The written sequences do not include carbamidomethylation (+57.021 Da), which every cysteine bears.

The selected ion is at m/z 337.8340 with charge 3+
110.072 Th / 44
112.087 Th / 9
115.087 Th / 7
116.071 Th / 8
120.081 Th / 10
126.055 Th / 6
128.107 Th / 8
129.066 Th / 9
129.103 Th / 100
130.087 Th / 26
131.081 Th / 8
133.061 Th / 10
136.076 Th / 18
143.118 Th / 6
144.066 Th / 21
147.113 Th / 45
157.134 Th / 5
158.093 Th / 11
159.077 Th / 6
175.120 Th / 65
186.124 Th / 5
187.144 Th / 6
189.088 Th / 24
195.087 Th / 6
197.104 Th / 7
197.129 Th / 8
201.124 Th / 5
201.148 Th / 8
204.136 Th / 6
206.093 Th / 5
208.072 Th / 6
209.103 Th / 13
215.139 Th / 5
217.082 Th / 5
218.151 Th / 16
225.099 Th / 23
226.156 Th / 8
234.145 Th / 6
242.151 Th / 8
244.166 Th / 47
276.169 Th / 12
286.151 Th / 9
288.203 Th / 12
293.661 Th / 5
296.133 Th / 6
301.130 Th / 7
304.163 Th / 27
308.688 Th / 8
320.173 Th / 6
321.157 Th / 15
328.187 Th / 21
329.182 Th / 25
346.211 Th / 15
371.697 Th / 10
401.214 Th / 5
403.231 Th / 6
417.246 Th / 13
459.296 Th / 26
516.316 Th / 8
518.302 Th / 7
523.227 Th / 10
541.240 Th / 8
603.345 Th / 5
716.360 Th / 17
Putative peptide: ASHPSDIER
Est. probability: 98%
Elemental formula: C41H66N14O16 | Matched intensity: 23% | Bonds covered: 5 of 8 | Protein's organism: Bombyx mori | Measured neutral mass: 1010.480 Da | Residues whose order the peaks leave open: A1-S2, P4-D6
Peak annotations: 110.07 -> imm(H) | 112.09 -> imm(R-NH3) | 131.08 -> a2 | 158.09 -> y1-NH3 | 159.08 -> b2 | 175.12 -> y1 | 286.15 -> y2-H2O | 296.13 -> b3 | 304.16 -> y2 | 417.25 -> y3 | 716.36 -> y6

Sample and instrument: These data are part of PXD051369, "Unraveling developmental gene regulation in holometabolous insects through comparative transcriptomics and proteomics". The sample under study is from Bombyx mori. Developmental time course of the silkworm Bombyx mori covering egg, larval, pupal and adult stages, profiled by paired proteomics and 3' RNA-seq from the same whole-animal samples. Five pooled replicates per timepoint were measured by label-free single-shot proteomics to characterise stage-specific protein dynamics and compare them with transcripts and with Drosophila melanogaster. Recorded for this sample: material: whole animal; time: pupa, day 3 post-pupation; stage: pupa. Protease for the digest: trypsin. Acquired on Orbitrap Exploris 480 with HCD.